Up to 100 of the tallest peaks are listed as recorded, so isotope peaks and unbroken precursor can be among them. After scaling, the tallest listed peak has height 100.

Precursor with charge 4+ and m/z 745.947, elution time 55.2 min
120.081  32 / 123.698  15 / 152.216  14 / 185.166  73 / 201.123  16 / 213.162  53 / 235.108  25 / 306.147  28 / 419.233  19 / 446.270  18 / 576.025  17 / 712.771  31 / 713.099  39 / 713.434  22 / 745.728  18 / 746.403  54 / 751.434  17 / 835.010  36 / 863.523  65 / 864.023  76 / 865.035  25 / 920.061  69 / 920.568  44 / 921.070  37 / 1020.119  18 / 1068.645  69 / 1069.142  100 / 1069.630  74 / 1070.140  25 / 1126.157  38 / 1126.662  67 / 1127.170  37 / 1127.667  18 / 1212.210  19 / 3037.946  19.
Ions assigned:
- y4, 446.270
- y16^2+, 835.010
- y17^2+, 863.523
- y17^3+, 576.025
- y18^2+, 920.061
- y20^2+, 1020.119
- y21^2+, 1068.645
- y21^3+, 712.771
- y22^2+, 1126.157
- b2, 213.162
- a2, 185.166
- internal LS, 201.123
- internal SF, 235.108
- internal SFA, 306.147
- internal LSFA, 419.233
- immonium F, 120.081
- y21^3+ isotope, 713.099
- y21^3+ 2nd isotope, 713.434
- y17^2+ isotope, 864.023
- y18^2+ isotope, 920.568
- y18^2+ 2nd isotope, 921.070
- y21^2+ isotope, 1069.142
- y22^2+ isotope, 1126.662
- y22^2+ 2nd isotope, 1127.170
- y22^2+ 3rd isotope, 1127.667
Candidates, best first:
- LVLSFAVDPSIIGGVVLKVGDKVLDASLR | 0.90
Calculated monoisotopic mass: 2979.7372 Da | Intensity explained: 79% | Bond coverage: 8 of 28 | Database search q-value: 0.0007 | Protein: ATP synthase subunit delta (atpH, A0A4V0YR96) | Residues: 141-169 | Residues the ladder does not order: L1-V2, L3-V7, S10-I11, G14-D25, A26-R29

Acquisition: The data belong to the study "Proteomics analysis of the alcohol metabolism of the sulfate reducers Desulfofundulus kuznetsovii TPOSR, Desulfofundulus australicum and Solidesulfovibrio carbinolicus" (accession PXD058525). Sample conditions: material: cells; genotype: wild type; treatment: electron donor: ethanol; dose: 20 mM; medium: sulfate basal medium with cobalt and vitamin B12; time: mid-exponential phase. Peptides were generated by digestion with trypsin. For these measurements the instrument was Orbitrap Exploris 480 and fragmentation was done by HCD.